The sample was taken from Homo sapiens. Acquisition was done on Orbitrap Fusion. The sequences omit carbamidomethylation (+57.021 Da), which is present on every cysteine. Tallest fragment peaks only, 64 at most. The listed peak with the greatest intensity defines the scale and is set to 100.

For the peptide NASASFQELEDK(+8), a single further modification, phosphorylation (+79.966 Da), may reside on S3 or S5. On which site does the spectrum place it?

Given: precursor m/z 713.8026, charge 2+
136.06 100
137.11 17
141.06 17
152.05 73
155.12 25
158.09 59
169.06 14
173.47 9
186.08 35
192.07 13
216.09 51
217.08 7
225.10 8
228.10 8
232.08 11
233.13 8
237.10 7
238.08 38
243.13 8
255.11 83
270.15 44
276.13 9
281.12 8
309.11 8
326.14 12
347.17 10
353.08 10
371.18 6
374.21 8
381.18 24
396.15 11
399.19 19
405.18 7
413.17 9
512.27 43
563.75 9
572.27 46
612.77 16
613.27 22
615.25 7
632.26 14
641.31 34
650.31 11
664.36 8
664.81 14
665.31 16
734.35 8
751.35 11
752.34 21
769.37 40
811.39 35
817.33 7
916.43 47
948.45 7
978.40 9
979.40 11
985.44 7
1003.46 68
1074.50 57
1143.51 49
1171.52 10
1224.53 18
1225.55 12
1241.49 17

Supporting ion data: b3 at 353.08, y8 at 1003.46 and y9 at 1074.50. Fit: S3, not S5. The answer is S3, corresponding to NAS(ph)ASFQELEDK(+8).

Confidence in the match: almost certain, 99%
Assignments: 155.12 y1; 270.15 y2; 399.19 y3; 512.27 y4; 641.31 y5; 769.37 y6; 916.43 y7; 1003.46 y8; 1074.50 y9; 1241.49 y10; 186.08 b2; 353.08 b3; 137.11 y1-H2O; 381.18 y3-H2O; 751.35 y6-H2O; 752.34 y6-NH3; 1143.51 y10-H3PO4; 572.27 y10-H3PO4++; 169.06 b2-NH3; 255.11 b3-H3PO4; 326.14 b4-H3PO4; 413.17 b5-H3PO4; 817.33 b8-H3PO4; 158.09 a2; 664.81 p-H3PO4++; 243.13 int EL; 276.13 int FQ; 371.18 int QEL; 405.18 int FQE; 665.31 p-H3PO4++ isotope